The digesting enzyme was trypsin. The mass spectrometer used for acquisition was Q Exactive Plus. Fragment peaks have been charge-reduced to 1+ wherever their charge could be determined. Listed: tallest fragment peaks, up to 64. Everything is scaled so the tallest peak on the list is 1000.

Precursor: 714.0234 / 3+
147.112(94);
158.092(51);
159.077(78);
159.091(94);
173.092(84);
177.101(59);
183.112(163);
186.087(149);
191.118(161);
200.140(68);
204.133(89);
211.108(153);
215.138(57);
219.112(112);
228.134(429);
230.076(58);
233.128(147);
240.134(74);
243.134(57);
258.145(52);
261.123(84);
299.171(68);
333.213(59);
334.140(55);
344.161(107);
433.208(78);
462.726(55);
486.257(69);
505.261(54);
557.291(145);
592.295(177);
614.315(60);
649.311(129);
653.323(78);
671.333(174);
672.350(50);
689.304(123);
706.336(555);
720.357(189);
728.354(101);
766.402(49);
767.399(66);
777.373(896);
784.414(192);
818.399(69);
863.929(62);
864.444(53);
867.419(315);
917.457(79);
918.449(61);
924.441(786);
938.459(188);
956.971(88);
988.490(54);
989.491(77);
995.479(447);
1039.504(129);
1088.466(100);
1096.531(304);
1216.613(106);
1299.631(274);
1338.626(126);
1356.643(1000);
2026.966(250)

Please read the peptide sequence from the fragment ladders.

The neutral mass is 2139.048 Da for the 3+ precursor at m/z 714.0234.

Stepping through the y ions from the C-terminus, beginning from water plus a proton (19.018):
y1 147.112: +128.094 = K
y3 333.213: +186.101 = a gap that could be S + V
y4 505.261: +172.048 = D(+57.02)
y5 592.295: +87.034 = S
y6 706.336: +114.041 = N
y7 777.373: +71.037 = A
y8 924.441: +147.068 = F
y9 995.479: +71.038 = A
y10 1096.531: +101.052 = T
y12 1356.643: +260.112 = a gap that could be L/I + M(+15.99), or P + Y
y ion 2026.966: +670.323 = an open gap
Last y -> MH+ (whole peptide): 113.09 = L/I

b ladder, starting at 1.007 for a proton, read from the N-terminus:
b2 228.134: +227.127 = a gap that could be A + R, or L/I + N, or Q + V
b3 299.171: +71.037 = A
b ion 671.333: +372.162 = a gap consistent with W + W
b ion 784.414: +113.081 = L/I
b ion 1216.613: +432.199 = an open gap

The complement of y 2026.966 lies 114.04 from b 228.134: N

The steps fix LNA(372.162 Da)L(260.112 Da)TAFANSD(cam)(186.101 Da)K, where a mass stands for residues that they leave open. Leu and Ile weigh the same, so both are written L.

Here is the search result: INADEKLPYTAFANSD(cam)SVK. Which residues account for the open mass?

- DEK: calculated 372.164, observed 372.162
- PY: calculated 260.116, observed 260.112
- SV: calculated 186.100, observed 186.101
Whole peptide: calculated 2139.048 Da, measured 2139.048.

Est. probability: 0.90
Ions assigned: {"147.11": "y1", "158.09": "NA-CO internal", "173.09": "TA internal", "186.09": "NA internal", "191.12": "AF-CO internal", "200.14": "a2", "211.11": "b2-NH3", "219.11": "AF internal", "228.13": "b2", "233.13": "PY-CO internal", "240.13": "EK-H2O internal", "258.15": "EK internal", "261.12": "PY internal", "299.17": "b3", "333.21": "y3", "433.21": "PYTA internal", "462.73": "y8++", "486.26": "DEKL internal", "505.26": "y4", "592.30": "y5", "653.32": "b6-H2O", "671.33": "b6", "689.30": "y6-NH3", "706.34": "y6", "766.40": "b7-H2O", "767.40": "b7-NH3", "777.37": "y7", "784.41": "b7", "818.40": "b15++", "863.93": "y15++", "864.44": "b8-NH3", "924.44": "y8", "956.97": "y17++", "995.48": "y9", "1096.53": "y10", "1216.61": "b11", "1338.63": "y12-H2O", "1356.64": "y12", "2026.97": "y18"}